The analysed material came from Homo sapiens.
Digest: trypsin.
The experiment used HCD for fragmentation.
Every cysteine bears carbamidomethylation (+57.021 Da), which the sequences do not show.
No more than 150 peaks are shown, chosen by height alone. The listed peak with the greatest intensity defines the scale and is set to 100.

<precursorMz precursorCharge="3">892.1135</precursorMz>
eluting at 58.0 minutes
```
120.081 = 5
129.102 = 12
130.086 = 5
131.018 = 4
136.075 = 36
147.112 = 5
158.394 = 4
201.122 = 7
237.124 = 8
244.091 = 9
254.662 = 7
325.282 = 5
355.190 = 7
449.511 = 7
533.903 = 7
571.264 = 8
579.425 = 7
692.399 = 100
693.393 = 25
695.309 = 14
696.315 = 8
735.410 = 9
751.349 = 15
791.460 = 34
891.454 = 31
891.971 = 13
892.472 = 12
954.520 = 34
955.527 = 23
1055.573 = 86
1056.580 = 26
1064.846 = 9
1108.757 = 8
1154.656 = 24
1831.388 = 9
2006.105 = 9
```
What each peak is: 147.112 (y1) | 692.399 (y6) | 791.460 (y7) | 954.520 (y8) | 1055.573 (y9) | 1154.656 (y10) | 244.091 (b2) | 129.102 (y1-H2O) | 130.086 (y1-NH3) | 751.349 (b13-H2O++) | 201.122 (int(VT)) | 120.081 (F immonium) | 136.075 (Y immonium) | 955.527 (y8 M+1) | 1056.580 (y9 M+1)
Likeliest peptide: NEDEDSPNKLYTLVTYVPVTTFK selected as M+1
ID confidence: 90%
Theoretical neutral mass: 2672.3221 Da | Bond coverage: 7 of 22 | Source protein: Large ribosomal subunit protein eL31 (RPL31, P62899) | Location: 93-115